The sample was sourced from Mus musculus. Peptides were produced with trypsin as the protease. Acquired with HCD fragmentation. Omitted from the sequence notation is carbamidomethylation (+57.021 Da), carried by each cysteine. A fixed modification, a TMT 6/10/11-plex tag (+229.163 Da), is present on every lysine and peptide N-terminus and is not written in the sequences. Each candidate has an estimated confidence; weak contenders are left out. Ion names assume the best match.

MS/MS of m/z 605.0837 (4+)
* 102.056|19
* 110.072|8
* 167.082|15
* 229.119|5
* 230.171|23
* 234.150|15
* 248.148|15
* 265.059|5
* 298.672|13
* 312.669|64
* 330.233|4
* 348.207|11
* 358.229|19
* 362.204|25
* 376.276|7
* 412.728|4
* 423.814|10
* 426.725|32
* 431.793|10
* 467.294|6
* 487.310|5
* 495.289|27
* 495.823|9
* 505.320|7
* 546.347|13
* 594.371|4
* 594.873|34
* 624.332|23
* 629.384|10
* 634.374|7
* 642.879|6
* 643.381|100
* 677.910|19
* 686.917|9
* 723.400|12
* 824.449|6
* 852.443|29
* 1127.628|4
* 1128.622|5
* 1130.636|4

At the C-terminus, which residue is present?
K = lysine.

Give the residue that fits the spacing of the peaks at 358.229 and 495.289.
With a residue mass of 137.059, histidine (H) matches the gap of 137.060.

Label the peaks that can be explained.
* 376.28 = y(1)+ +K
* 505.32 = y(2)+ +E
* 431.79 = y(3)++ +K
* 495.82 = y(4)++ +Q
* 546.35 = y(5)++ +T
* 594.87 = y(6)++ +P
* 358.23 = b(1)+ +Q
* 495.29 = b(2)+ +H
* 248.15 = b(2)++
* 624.33 = b(3)+ +E
* 312.67 = b(3)++
* 723.40 = b(4)+ +V
* 362.20 = b(4)++
* 852.44 = b(5)+ +E
* 426.73 = b(5)++
* 487.31 = y(2)-H2O+
* 629.38 = y(7)-H3PO4++
* 677.91 = y(8)-H3PO4++
* 330.23 = a(1)+
* 467.29 = a(2)+
* 824.45 = a(5)+
* 229.12 = int(EV)
* 265.06 = int(PS[+79.9663])
* 102.06 = immonium E
* 110.07 = immonium H
* 230.17 = whole tag

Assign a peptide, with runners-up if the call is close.
* QHEVEIPS[+79.9663]PTQKEK [high, 99%]

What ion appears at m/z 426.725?
The peak at m/z 426.725 is the ion b(5)++, which here means the first 5 residues (QHEVE), charge 2+.

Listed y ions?
y1, y2, y3, y4, y5 and y6.

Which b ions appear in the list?
b1, b2, b3, b4 and b5.

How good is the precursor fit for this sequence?
The m/z calculates to 605.0816, so the error is +3.5 ppm.